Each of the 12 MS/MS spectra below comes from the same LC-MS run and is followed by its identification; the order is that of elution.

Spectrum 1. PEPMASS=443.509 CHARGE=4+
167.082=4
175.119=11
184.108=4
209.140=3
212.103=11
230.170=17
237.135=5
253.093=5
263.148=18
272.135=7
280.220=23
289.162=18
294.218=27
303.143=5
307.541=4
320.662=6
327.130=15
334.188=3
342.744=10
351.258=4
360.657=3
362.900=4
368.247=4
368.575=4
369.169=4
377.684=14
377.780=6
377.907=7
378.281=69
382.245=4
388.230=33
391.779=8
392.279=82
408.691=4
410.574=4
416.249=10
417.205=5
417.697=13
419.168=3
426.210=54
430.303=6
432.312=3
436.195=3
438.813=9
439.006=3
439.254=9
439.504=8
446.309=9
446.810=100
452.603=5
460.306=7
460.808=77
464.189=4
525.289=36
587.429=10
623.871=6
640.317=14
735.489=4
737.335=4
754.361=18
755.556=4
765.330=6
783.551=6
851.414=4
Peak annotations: 175.119: y1+ | 184.108: internal PN-CO | 209.140: internal VH-CO | 212.103: internal PN | 230.170: whole tag | 237.135: internal VH | 253.093: internal DH | 263.148: y4++ | 272.135: y2-NH3+ | 289.162: y2+ | 294.218: b1++ | 307.541: b4+++ | 320.662: y5++ | 327.130: internal PND | 334.188: internal PVH | 342.744: b2++ | 369.169: y6-NH3++ | 377.684: y6++ | 377.907: b6+++ | 388.230: y3+ | 392.279: b3++ | 416.249: b7+++ | 417.205: y7-H2O++ | 417.697: y7-NH3++ | 426.210: y7++ | 439.006: precursor-H2O++++ | 439.254: precursor-NH3++++ | 439.504: precursor-NH3++++ isotope | 460.808: b4++ | 464.189: internal HPND | 525.289: y4+ | 587.429: b1+ | 623.871: b7++ | 640.317: y5+ | 737.335: y6-NH3+ | 754.361: y6+ | 755.556: a3+ | 783.551: b3+ | 851.414: y7+
Sequence: [+229.1629]-K[+229.1629]PVHPNDHVNR
Certainty: 0.99
Mods: a TMT 6/10/11-plex tag on the N-terminus and a TMT 6/10/11-plex tag on K1
Bonds covered: 10 of 10
Protein match: fumarate hydratase (CTHT_0012530, G0S168)
Measured neutral mass: 1770.007 Da
Order not fixed by the main ion series: none

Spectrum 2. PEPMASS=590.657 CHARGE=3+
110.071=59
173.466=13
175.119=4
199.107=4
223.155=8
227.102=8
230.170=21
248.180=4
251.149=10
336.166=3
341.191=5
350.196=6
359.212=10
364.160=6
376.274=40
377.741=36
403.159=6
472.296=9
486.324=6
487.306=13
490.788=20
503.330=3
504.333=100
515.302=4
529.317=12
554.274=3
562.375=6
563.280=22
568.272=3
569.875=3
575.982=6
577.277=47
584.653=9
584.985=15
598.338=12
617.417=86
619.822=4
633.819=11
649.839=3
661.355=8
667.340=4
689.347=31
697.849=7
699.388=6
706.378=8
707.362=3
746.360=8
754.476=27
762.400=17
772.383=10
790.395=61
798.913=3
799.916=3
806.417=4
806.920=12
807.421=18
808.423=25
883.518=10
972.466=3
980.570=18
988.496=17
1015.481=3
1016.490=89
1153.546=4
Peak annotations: 110.071: imm. H | 199.107: internal TP | 223.155: internal HL-CO | 227.102: internal PE | 230.170: whole tag | 251.149: internal HL | 359.212: b1+ | 364.160: internal PEH | 376.274: y1+ | 377.741: y4++ | 472.296: b2+ | 486.324: y2-H2O+ | 487.306: y2-NH3+ | 490.788: y6++ | 504.333: y2+ | 529.317: b3+ | 568.272: b8-H2O++ | 577.277: b8++ | 584.653: precursor-H2O+++ | 584.985: precursor-NH3+++ | 617.417: y3+ | 633.819: b9++ | 649.839: y9++ | 661.355: a4+ | 689.347: b4+ | 697.849: b10++ | 706.378: y10++ | 754.476: y4+ | 762.400: a5+ | 772.383: b5-H2O+ | 790.395: b5+ | 883.518: y5+ | 980.570: y6+ | 988.496: a7+ | 1016.490: b7+ | 1153.546: b8+
Sequence: [+229.1629]-EIGC[+57.0215]TPEHLQK[+229.1629]
Certainty: 0.99
Mods: a TMT 6/10/11-plex tag on the N-terminus, carbamidomethylation on C4 and a TMT 6/10/11-plex tag on K11
Bonds covered: 10 of 10
Protein match: fumarate reductase (NADH) (CTHT_0054940, G0SBV6)
Measured neutral mass: 1768.949 Da
Order not fixed by the main ion series: none

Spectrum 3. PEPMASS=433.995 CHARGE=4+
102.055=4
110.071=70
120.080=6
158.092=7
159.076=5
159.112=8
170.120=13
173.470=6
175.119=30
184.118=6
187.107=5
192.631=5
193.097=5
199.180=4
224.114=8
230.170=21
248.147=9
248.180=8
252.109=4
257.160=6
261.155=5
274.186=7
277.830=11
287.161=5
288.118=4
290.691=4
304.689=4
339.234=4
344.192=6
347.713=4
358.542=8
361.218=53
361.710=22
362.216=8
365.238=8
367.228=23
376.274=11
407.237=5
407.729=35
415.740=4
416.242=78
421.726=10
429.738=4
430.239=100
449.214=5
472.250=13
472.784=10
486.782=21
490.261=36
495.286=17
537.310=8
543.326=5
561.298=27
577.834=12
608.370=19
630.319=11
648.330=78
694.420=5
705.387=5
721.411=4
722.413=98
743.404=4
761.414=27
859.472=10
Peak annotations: 102.055: imm. E | 110.071: imm. H | 158.092: y1-NH3+ | 159.076: internal SA | 159.112: internal SV-CO | 175.119: y1+ | 184.118: b1++ | 187.107: internal SV | 224.114: internal NH-CO | 230.170: whole tag | 248.147: b2++ | 252.109: internal NH | 257.160: y2-NH3+ | 274.186: y2+ | 287.161: b5+++ | 288.118: internal SAE | 304.689: b3++ | 339.234: a1+ | 344.192: y3-NH3+ | 361.218: y3+ | 361.710: b4++ | 367.228: b1+ | 421.726: b5-NH3++ | 429.738: precursor-NH3++++ | 430.239: b5++ | 472.250: y4-H2O+ | 486.782: b6++ | 490.261: y4+ | 495.286: b2+ | 543.326: b7++ | 561.298: y5+ | 577.834: b8-H2O++ | 608.370: b3+ | 630.319: y6-H2O+ | 648.330: y6+ | 694.420: a4+ | 705.387: b4-NH3+ | 722.413: b4+ | 743.404: y7-H2O+ | 761.414: y7+ | 859.472: b5+
Sequence: [+229.1629]-HQLNHLLSAESVR
Certainty: 0.99
Mods: a TMT 6/10/11-plex tag on the N-terminus
Bonds covered: 12 of 12
Protein match: Heterokaryon incompatibility protein HET-C-like protein (CTHT_0006940, G0RYJ7)
Measured neutral mass: 1731.951 Da
Order not fixed by the main ion series: none

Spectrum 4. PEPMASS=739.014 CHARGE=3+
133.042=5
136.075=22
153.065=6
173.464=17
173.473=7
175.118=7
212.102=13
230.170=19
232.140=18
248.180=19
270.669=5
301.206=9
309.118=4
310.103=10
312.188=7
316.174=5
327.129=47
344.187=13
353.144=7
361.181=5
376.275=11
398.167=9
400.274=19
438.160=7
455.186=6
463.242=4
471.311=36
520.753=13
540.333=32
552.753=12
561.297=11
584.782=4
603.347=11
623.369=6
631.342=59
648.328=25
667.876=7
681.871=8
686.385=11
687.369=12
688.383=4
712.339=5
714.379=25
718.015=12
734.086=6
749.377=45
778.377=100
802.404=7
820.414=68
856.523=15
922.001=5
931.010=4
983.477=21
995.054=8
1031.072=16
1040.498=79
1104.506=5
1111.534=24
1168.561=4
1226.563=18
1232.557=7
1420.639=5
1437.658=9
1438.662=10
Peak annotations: 133.042: imm. C(cam) | 136.075: imm. Y | 175.118: y1+ | 212.102: internal PN | 230.170: whole tag | 232.140: y2+ | 301.206: b1+ | 327.129: internal PND | 361.181: y3+ | 398.167: internal PNDA | 400.274: b2+ | 455.186: internal PNDAG | 471.311: b3+ | 520.753: y10++ | 561.297: y5+ | 603.347: a4+ | 631.342: b4+ | 648.328: y6+ | 714.379: b5-CH4SO+ | 749.377: y7+ | 778.377: b5+ | 802.404: y8-H2O+ | 820.414: y8+ | 983.477: y9+ | 1040.498: y10+ | 1104.506: b8+ | 1111.534: y11+ | 1168.561: b10-CH4SO+ | 1226.563: y12+ | 1232.557: b10+ | 1420.639: y14-NH3+ | 1437.658: y14+ | 1438.662: y14+ isotope
Sequence: [+229.1629]-AVAC[+57.0215]M[+15.9949]PNDAGYATSSIEGR
Certainty: 0.99
Mods: a TMT 6/10/11-plex tag on the N-terminus, carbamidomethylation on C4 and oxidation on M5
Bonds covered: 16 of 18
Protein match: Uncharacterized protein (CTHT_0034550, G0S6D7)
Measured neutral mass: 2214.020 Da
Order not fixed by the main ion series: P6-N7, S15-I16

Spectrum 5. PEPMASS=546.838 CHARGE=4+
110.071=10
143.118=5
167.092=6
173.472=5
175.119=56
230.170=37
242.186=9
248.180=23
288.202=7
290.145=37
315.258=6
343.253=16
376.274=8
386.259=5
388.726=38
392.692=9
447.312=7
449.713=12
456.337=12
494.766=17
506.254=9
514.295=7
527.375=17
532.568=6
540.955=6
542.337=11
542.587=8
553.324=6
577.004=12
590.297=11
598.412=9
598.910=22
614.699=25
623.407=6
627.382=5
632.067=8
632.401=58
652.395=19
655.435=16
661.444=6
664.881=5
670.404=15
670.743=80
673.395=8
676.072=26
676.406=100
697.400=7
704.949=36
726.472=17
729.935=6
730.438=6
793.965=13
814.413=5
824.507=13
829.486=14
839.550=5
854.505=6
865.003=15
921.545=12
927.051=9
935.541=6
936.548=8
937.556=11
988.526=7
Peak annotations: 175.119: y1+ | 230.170: whole tag | 290.145: y2+ | 315.258: a1+ | 343.253: b1+ | 388.726: y4++ | 456.337: b2+ | 494.766: y6++ | 527.375: b3+ | 542.337: precursor-H2O++++ | 542.587: precursor-NH3++++ | 553.324: y11+++ | 577.004: y12+++ | 598.412: b4+ | 598.910: b8++ | 614.699: y13+++ | 632.401: b12+++ | 655.435: b5+ | 664.881: y7-NH3++ | 670.743: b13+++ | 673.395: y7++ | 704.949: b10++ | 726.472: b6+ | 729.935: y8++ | 730.438: y8++ isotope | 793.965: y10++ | 814.413: internal PDK[+229.1629]ED | 829.486: y11++ | 839.550: b7+ | 865.003: y12++ | 921.545: y13++ | 988.526: y6+
Sequence: [+229.1629]-LLAAGAIK[+229.1629]PDK[+229.1629]EDR
Certainty: 0.99
Mods: a TMT 6/10/11-plex tag on the N-terminus, a TMT 6/10/11-plex tag on K8 and a TMT 6/10/11-plex tag on K11
Bonds covered: 11 of 13
Protein match: Putative UPF0658 golgi apparatus membrane protein (CTHT_0073610, G0SHW5)
Measured neutral mass: 2183.323 Da
Order not fixed by the main ion series: P9-D10, K11-E12

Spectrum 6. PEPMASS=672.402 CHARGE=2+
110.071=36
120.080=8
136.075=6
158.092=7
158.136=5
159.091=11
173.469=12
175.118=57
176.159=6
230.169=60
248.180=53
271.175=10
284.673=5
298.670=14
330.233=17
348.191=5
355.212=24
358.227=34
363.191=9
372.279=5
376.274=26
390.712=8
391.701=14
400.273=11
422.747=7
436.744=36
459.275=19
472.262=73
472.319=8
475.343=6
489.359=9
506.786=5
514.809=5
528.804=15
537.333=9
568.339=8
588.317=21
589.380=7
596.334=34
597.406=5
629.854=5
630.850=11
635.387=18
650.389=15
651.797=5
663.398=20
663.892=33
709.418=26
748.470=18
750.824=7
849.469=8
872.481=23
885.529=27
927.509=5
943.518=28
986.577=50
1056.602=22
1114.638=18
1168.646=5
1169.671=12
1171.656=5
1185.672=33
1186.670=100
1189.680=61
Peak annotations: 110.071: imm. H | 136.075: imm. Y | 158.092: y1-NH3+ | 175.118: y1+ | 230.169: whole tag | 271.175: y2-NH3+ | 330.233: a1+ | 348.191: internal LYA | 355.212: b4++ | 358.227: b1+ | 436.744: b5++ | 459.275: b2+ | 472.262: b6++ | 472.319: y4+ | 528.804: b7++ | 568.339: a3+ | 596.334: b3+ | 635.387: y5+ | 663.398: precursor-H2O++ | 663.892: precursor-NH3++ | 709.418: b4+ | 748.470: y6+ | 872.481: b5+ | 885.529: y7+ | 943.518: b6+ | 986.577: y8+ | 1056.602: b7+
Sequence: [+229.1629]-QTHLYALLR
Certainty: 0.99
Mods: a TMT 6/10/11-plex tag on the N-terminus
Bonds covered: 8 of 8
Protein match: 2,3-bisphosphoglycerate-independent phosphoglycerate mutase (CTHT_0016420, G0S293)
Measured neutral mass: 1342.789 Da
Order not fixed by the main ion series: none

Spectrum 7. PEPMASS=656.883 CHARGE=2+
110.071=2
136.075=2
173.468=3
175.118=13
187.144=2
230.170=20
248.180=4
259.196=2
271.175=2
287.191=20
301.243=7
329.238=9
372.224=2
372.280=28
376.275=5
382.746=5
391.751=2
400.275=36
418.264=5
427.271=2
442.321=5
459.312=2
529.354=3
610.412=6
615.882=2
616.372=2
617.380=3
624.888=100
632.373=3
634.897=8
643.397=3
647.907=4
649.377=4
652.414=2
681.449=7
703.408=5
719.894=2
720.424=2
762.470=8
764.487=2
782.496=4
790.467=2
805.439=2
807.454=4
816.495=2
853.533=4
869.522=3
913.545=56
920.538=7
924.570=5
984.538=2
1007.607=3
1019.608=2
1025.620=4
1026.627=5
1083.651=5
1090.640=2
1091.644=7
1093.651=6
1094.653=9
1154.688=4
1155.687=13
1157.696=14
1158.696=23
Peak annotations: 230.170: whole tag | 301.243: a1+ | 329.238: b1+ | 376.275: y1+ | 442.321: b2+ | 459.312: y2-CH4SO+ | 529.354: b3+ | 624.888: precursor-CH4SO++ | 643.397: b4+ | 720.424: y4-CH4SO+ | 762.470: a5+ | 790.467: b5+ | 807.454: y5-CH4SO+ | 920.538: y6-CH4SO+ | 984.538: y6+
Sequence: [+229.1629]-VLSNFM[+15.9949]K[+229.1629]
Certainty: 0.90
Mods: a TMT 6/10/11-plex tag on the N-terminus, oxidation on M6 and a TMT 6/10/11-plex tag on K7
Bonds covered: 6 of 6
Protein match: Proteasome subunit alpha type (CTHT_0028210, G0S7I0)
Measured neutral mass: 1311.751 Da
Order not fixed by the main ion series: none

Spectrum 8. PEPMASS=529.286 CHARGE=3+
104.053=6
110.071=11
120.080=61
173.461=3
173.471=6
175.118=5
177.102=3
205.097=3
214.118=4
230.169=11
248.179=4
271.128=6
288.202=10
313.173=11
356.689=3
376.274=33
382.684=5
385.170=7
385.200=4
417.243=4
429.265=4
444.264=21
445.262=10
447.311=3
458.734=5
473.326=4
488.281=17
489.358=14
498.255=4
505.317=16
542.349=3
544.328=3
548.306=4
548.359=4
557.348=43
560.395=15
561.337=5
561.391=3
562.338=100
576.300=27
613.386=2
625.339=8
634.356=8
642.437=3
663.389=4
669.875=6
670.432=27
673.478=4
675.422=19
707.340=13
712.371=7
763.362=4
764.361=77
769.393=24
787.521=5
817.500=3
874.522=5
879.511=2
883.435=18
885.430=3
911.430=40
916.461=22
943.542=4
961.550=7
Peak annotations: 104.053: imm. M | 120.080: imm. F | 177.102: internal GF-CO | 205.097: internal GF | 230.169: whole tag | 376.274: y1+ | 445.262: b3+ | 505.317: y2+ | 544.328: y3-H2O+ | 548.306: a4+ | 562.338: y3+ | 576.300: b4+ | 675.422: y4+ | 707.340: b5+ | 764.361: b6+ | 879.511: y6+ | 883.435: a7+ | 911.430: b7+
Sequence: [+229.1629]-SAGMMGFIGEK[+229.1629]
Certainty: 0.99
Mods: a TMT 6/10/11-plex tag on the N-terminus and a TMT 6/10/11-plex tag on K11
Bonds covered: 8 of 10
Protein match: t-SNARE coiled-coil homology domain-containing protein (CTHT_0060980, G0SF67)
Measured neutral mass: 1584.836 Da
Order not fixed by the main ion series: S1-G3
Probable second peptide in the scan: [+229.1629]-VDLIFGSHAELR/3 at m/z 529.30, with 175.118: y1+ | 288.202: y2+ | 417.243: y3+ | 444.264: b2+ | 488.281: y4+ | 557.348: b3+ | 625.339: y5+ | 670.432: b4+ | 712.371: y6+ | 769.393: y7+ | 817.500: b5+ | 874.522: b6+ | 916.461: y8+ | 961.550: b7+

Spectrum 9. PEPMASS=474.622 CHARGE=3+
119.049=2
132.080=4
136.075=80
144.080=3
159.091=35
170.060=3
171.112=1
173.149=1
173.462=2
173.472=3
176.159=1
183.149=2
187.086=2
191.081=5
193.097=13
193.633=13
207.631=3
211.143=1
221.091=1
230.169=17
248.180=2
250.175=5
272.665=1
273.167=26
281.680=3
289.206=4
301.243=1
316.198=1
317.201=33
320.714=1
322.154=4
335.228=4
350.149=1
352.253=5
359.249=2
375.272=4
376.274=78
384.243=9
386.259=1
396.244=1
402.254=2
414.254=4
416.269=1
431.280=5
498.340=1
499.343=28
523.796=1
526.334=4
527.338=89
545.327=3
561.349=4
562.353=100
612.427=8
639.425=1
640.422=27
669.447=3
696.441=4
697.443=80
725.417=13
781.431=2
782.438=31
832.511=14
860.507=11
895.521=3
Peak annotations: 136.075: imm. Y | 159.091: imm. W | 171.112: internal LG | 183.149: internal PI-CO | 193.097: internal GY-CO | 211.143: internal PI | 221.091: internal GY | 230.169: whole tag | 273.167: y2-NH3++ | 281.680: y2++ | 289.206: a1+ | 317.201: b1+ | 322.154: internal YW-CO | 350.149: internal YW | 359.249: y1-NH3+ | 376.274: y1+ | 386.259: a2+ | 396.244: b2-H2O+ | 414.254: b2+ | 499.343: a3+ | 527.338: b3+ | 545.327: y2-NH3+ | 562.353: y2+ | 612.427: a4+ | 640.422: b4+ | 669.447: a5+ | 697.443: b5+ | 725.417: y3+ | 782.438: y4+ | 832.511: a6+ | 860.507: b6+ | 895.521: y5+
Sequence: [+229.1629]-SPILGYWK[+229.1629]
Certainty: 0.99
Mods: a TMT 6/10/11-plex tag on the N-terminus and a TMT 6/10/11-plex tag on K8
Bonds covered: 7 of 7
Protein match: Glutathione S-transferase class-mu 26 kDa isozyme (P08515)
Measured neutral mass: 1420.844 Da
Order not fixed by the main ion series: none

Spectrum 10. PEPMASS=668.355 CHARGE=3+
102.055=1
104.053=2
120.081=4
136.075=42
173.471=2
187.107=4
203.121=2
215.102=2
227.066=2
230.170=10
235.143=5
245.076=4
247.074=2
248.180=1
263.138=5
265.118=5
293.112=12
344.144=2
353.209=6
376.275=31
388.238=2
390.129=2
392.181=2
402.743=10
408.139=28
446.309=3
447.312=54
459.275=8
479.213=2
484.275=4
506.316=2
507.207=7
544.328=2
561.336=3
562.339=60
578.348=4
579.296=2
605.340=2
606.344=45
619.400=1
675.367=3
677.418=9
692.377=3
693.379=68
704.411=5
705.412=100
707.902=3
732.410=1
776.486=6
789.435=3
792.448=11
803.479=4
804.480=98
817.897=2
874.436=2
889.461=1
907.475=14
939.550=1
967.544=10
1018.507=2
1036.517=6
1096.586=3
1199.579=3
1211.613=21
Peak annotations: 102.055: imm. E | 104.053: imm. M | 120.081: imm. F | 136.075: imm. Y | 187.107: internal DV-CO | 215.102: internal DV | 227.066: internal ED-H2O | 230.170: whole tag | 235.143: internal VY-CO | 245.076: internal ED | 247.074: internal MD | 263.138: internal VY | 265.118: internal YE-CO | 293.112: internal YE | 344.144: internal EDV | 376.275: y1+ | 388.238: b2+ | 390.129: internal YED-H2O | 392.181: internal VYE | 408.139: internal YED | 447.312: y2+ | 459.275: b3+ | 507.207: internal VYED | 544.328: y3-H2O+ | 562.339: y3+ | 578.348: a4+ | 606.344: b4+ | 675.367: y4-H2O+ | 677.418: a5+ | 693.379: y4+ | 705.412: b5+ | 776.486: a6+ | 792.448: y5+ | 804.480: b6+ | 889.461: y6-H2O+ | 907.475: y6+ | 939.550: a7+ | 967.544: b7+ | 1018.507: y7-H2O+ | 1036.517: y7+ | 1096.586: b8+ | 1199.579: y8+ | 1211.613: b9+
Sequence: [+229.1629]-GTAFVVYEDVMDAK[+229.1629]
Certainty: 0.99
Mods: a TMT 6/10/11-plex tag on the N-terminus and a TMT 6/10/11-plex tag on K14
Bonds covered: 12 of 13
Protein match: RRM domain-containing protein (CTHT_0054490, G0SBR3)
Measured neutral mass: 2002.043 Da
Order not fixed by the main ion series: G1-T2

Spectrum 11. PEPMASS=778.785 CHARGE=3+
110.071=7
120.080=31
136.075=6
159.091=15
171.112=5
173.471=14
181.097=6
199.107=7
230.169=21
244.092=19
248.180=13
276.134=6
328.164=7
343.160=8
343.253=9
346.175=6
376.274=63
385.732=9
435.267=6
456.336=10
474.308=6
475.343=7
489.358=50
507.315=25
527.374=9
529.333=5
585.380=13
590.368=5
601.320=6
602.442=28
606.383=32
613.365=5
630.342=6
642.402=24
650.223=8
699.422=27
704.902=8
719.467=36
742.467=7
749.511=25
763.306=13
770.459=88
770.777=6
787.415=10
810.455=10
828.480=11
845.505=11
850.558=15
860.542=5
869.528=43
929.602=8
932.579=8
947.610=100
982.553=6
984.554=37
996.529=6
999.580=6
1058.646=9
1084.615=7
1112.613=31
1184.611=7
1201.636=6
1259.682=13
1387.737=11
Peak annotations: 120.080: imm. F | 171.112: internal AV | 181.097: internal PT-H2O | 199.107: internal PT | 230.169: whole tag | 244.092: internal DQ | 276.134: internal QF | 328.164: internal PTF-H2O | 343.160: internal VDQ | 343.253: b1+ | 346.175: internal PTF | 376.274: y1+ | 456.336: b2+ | 474.308: y6++ | 489.358: y2+ | 527.374: b3+ | 529.333: y7-H2O++ | 602.442: y3+ | 642.402: b4+ | 699.422: b5+ | 742.467: a6+ | 749.511: y4+ | 770.459: b6+ | 850.558: y5+ | 869.528: b7+ | 929.602: y6-H2O+ | 947.610: y6+ | 984.554: b8+ | 1058.646: y7-NH3+ | 1084.615: a9+ | 1112.613: b9+ | 1259.682: b10+ | 1387.737: b11+
Sequence: [+229.1629]-LLADGAVDQFQPTFILK[+229.1629]
Certainty: 0.99
Mods: a TMT 6/10/11-plex tag on the N-terminus and a TMT 6/10/11-plex tag on K17
Bonds covered: 16 of 16
Protein match: U3 small nucleolar RNA-associated protein 22 (CTHT_0016900, G0S2E0)
Measured neutral mass: 2333.333 Da
Order not fixed by the main ion series: none

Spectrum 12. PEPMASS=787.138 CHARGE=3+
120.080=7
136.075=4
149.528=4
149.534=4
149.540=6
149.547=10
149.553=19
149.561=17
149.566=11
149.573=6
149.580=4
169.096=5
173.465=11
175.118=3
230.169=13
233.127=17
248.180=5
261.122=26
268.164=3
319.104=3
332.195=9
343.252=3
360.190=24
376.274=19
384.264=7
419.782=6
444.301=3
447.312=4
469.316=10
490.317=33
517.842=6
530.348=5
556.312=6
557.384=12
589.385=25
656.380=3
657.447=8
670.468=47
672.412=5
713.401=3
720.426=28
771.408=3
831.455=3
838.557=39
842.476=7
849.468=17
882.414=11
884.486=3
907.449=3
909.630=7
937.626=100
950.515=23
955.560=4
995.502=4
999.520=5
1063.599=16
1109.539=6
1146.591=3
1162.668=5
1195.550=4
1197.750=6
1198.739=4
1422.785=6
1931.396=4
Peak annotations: 136.075: imm. Y | 169.096: internal PA | 230.169: whole tag | 233.127: internal PY-CO | 261.122: internal PY | 268.164: internal PAV | 343.252: b1+ | 360.190: internal VPY | 376.274: y1+ | 444.301: b2+ | 490.317: y2+ | 557.384: b3+ | 589.385: y3+ | 670.468: b4+ | 720.426: y4+ | 831.455: y5-H2O+ | 838.557: b6+ | 849.468: y5+ | 909.630: a7+ | 937.626: b7+ | 950.515: y6+ | 1063.599: y7+ | 1162.668: y8+ | 1197.750: b9+ | 1422.785: y10+
Sequence: [+229.1629]-ITILPAVPYVLTEMVNK[+229.1629]
Certainty: 0.99
Mods: a TMT 6/10/11-plex tag on the N-terminus and a TMT 6/10/11-plex tag on K17
Bonds covered: 14 of 16
Protein match: Uncharacterized protein (CTHT_0052510, G0SDP5)
Measured neutral mass: 2358.392 Da
Order not fixed by the main ion series: P5-A6, P8-Y9

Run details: The analysed material came from Thermochaetoides thermophila. Sample conditions: strain: CGMCC 3.17990; material: mycelium; medium: CCM medium; time: 3 days growth; temperature: 30, 50 and 55 °C mixed in one TMT set; fraction: 14. Enzymatic digestion was performed using trypsin. Instrument: Q Exactive Plus; fragmentation: HCD.